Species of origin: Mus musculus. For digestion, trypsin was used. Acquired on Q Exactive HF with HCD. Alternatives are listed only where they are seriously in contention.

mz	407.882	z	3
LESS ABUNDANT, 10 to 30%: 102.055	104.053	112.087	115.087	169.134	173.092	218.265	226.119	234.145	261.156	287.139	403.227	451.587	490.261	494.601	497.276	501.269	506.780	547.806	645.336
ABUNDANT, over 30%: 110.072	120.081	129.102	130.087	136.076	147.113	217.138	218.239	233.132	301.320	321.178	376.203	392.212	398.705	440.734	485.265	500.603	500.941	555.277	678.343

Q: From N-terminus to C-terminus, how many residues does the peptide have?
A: It contains 10 residues.

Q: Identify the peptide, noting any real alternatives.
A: NNLRFSTQNK (almost certain, 99%)

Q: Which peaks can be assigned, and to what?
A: 147.113 y1+, 261.156 y2+, 490.261 y4+, 440.734 y7++, 497.276 y8++, 129.102 y1-H2O+, 130.087 y1-NH3+, 112.087 immonium R-NH3, 120.081 immonium F

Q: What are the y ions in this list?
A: y1, y2, y4, y7 and y8.

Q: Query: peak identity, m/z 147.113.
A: Peak at m/z 147.113, assigned y1+: the last residue (K), charge 1+.